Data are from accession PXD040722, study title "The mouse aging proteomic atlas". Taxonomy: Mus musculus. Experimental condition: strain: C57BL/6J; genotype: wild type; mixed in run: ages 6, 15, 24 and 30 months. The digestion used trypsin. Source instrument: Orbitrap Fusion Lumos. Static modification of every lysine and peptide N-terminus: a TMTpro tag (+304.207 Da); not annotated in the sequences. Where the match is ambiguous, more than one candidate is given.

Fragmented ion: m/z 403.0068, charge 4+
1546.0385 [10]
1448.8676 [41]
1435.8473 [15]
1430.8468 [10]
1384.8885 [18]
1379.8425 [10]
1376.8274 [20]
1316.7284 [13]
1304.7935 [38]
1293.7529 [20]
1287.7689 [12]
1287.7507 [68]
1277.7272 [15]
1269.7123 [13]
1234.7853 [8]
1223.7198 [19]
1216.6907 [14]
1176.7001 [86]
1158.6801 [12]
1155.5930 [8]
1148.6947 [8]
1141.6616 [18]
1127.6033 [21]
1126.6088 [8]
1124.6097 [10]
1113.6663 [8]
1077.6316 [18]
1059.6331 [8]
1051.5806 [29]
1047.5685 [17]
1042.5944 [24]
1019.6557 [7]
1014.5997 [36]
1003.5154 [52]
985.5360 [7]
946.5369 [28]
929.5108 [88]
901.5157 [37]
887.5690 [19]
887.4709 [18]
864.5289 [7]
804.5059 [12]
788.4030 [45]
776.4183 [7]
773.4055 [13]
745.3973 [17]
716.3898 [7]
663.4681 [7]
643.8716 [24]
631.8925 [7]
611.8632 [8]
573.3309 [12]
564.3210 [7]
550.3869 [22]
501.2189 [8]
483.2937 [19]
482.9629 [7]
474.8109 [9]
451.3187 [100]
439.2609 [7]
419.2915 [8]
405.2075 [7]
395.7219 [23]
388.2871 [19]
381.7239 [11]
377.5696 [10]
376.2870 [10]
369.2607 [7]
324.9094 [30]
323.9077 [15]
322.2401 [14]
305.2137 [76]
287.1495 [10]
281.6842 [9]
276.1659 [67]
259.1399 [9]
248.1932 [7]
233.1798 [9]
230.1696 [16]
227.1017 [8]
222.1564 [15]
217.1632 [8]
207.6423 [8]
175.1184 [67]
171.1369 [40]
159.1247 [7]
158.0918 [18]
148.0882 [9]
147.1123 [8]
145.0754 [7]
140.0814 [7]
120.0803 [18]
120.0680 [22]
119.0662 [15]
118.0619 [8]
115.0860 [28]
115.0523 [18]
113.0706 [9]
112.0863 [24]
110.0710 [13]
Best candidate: REAERLVK [very strong]
Modifications: only the fixed ones; Formula: C58[13C]14H127N17[15N]4O19; Theoretical neutral mass: 1607.9968 Da; Backbone bonds with an ion: 7 of 7; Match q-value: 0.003; Species: Mus musculus; Neutral mass: 1607.998 Da
Annotation: imm(R-NH3) 112.0863, tag ion 305.2137, b4 2+ 395.7219, y1 451.3187, y5 2+ 474.8109, y2 550.3869, b2-NH3 573.3309, y3 663.4681, b4-NH3 773.4055, b5-NH3 929.5108, b5 946.5369, y6 1019.6557, b6-NH3 1042.5944, b7-NH3 1141.6616, y7 1148.6947, b7 1158.6801